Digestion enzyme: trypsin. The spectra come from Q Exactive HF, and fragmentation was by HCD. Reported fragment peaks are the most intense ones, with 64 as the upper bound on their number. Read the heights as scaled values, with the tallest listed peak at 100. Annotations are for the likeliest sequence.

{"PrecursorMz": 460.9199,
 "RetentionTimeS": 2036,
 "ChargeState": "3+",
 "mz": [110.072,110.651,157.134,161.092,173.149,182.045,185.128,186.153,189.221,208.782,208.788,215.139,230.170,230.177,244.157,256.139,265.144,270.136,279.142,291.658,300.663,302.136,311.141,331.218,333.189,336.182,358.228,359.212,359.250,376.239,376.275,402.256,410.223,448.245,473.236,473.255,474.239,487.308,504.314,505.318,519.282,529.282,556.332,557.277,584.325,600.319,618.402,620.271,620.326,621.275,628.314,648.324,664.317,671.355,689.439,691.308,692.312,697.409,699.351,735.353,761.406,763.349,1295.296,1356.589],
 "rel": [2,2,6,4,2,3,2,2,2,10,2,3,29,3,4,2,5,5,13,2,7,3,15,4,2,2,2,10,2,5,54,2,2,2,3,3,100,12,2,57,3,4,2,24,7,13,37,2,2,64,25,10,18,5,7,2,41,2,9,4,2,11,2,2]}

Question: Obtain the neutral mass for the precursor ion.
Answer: With 1.00728 as the proton mass, (m/z − 1.00728) × 3 = 1379.738 Da.

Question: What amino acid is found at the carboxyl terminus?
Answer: Lysine, K.

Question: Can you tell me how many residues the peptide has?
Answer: 8 residues.

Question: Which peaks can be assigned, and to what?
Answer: y1 +K(tmt) (376.275) | y2 +E (505.318) | y3 +L (618.402) | y4 +A (689.439) | b1 +(tmt)-E (359.212) | b2 +D (474.239) | b3 +M(ox) (621.275) | b4 +A (692.312) | b5 +A (763.349) | y1-NH3 (359.250) | y2-H2O (487.308) | y2-H2O^2 (244.157) | b3-CH4SO (557.277) | b4-CH4SO (628.314) | b5-CH4SO (699.351) | a1 (331.218) | a4 (664.317) | a5 (735.353) | int AL-CO (157.134) | int AL (185.128) | cleaved tag (230.170)

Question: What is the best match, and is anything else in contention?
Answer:
1. (tmt)-EDM(ox)AALEK(tmt) (0.99)

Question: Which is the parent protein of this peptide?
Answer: Tubulin alpha-1A chain (TUBA1A, Q71U36), residues 423 to 430 (shared; other genes: 3).